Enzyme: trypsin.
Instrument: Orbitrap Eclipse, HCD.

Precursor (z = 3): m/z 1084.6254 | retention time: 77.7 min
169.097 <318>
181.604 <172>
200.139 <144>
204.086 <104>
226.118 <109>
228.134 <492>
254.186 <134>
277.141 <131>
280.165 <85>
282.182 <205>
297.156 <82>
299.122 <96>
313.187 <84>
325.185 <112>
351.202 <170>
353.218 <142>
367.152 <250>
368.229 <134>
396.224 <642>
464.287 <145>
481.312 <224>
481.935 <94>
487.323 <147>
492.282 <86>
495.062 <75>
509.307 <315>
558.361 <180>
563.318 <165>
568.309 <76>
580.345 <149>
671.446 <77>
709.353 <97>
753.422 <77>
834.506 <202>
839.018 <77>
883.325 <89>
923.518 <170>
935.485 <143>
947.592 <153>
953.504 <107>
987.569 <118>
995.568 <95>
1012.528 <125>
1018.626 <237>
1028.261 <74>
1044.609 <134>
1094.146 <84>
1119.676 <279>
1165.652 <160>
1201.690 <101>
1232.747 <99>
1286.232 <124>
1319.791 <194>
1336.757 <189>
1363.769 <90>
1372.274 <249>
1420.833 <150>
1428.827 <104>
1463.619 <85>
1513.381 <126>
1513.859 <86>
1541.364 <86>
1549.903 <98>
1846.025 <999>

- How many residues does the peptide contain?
  Residues: 31.

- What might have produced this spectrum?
  (cam)-LGPALATGNTIVLKPAEQTSLTALYIAQLVK
Probability: 90%

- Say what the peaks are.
  y4 487.323 | y5 558.361 | y6 671.446 | y7 834.506 | y8 947.592 | y9 1018.626 | y10 1119.676 | y11 1232.747 | y12 1319.791 | y13 1420.833 | y17 1846.025 | y17++ 923.518 | y18++ 987.569 | y24++ 1286.232 | y25++ 1336.757 | y26++ 1372.274 | y27++ 1428.827 | y30++ 1541.364 | b2 228.134 | b3 325.185 | b4 396.224 | b5 509.307 | b6 580.345 | b10 953.504 | b12 1165.652 | y26-NH3++ 1363.769 | b10-H2O 935.485 | a2 200.139 | a4 368.229 | a5 481.312 | internal PA 169.097 | internal GPA 226.118 | internal PAL 282.182 | internal IAQ 313.187 | internal PALA 353.218

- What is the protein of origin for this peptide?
  aldehyde dehydrogenase (NAD(+)) (Q4QPQ0), residues 242 to 272 (not unique: other genes encoding it, 1).

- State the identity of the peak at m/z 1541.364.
  m/z 1541.364 corresponds to y30++, i.e. the last 30 residues (GPALATGNTIVLKPAEQTSLTALYIAQLVK), charge 2+.

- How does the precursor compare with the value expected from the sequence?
  m/z calculated: 1084.6253. Resulting error: +0.1 ppm.

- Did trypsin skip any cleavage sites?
  Missed sites: 0.